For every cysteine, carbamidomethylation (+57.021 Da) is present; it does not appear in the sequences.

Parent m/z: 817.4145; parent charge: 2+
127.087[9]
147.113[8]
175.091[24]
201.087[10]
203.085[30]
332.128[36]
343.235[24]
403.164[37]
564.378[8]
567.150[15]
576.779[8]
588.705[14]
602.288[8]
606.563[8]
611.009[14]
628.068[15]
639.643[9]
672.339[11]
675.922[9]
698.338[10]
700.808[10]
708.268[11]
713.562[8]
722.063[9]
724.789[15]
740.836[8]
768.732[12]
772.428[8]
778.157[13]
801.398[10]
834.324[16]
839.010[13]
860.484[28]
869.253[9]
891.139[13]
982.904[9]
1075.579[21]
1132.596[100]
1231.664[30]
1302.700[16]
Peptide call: AMEAVGSQGGSTSKPVK
Estimated confidence: 0.99
Modified residues: none | Molecular formula: C67H116N20O25S | Monoisotopic mass: 1632.8141 Da | Share of listed intensity explained: 55% | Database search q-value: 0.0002 | Protein: Peptidyl-prolyl cis-trans isomerase (Tb11.03.0250, Q387G2) | Location: 154-170 | Species: Trypanosoma brucei | Measured neutral mass: 1632.814 Da | Order taken from the database: A1-M2, S7-Q8, G9-K14, P15-V16
Ions assigned: [(147.113, "y1+ +K"), (343.235, "y3+ +PV"), (860.484, "y9+"), (1075.579, "y11+ +SQ"), (1132.596, "y12+ +G"), (1231.664, "y13+ +V"), (1302.700, "y14+ +A"), (203.085, "b2+ +AM"), (332.128, "b3+ +E"), (403.164, "b4+ +A"), (175.091, "a2+"), (201.087, "internal-EA")]

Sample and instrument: The biological source of the sample is Trypanosoma brucei. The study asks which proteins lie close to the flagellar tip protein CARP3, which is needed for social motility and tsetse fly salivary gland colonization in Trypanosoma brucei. Sample details: material: cells; time: bloodstream form. Proteolysis: trypsin. The experiment used Q Exactive as its mass spectrometer. The software merged each recognised isotope cluster into one peak at charge 1.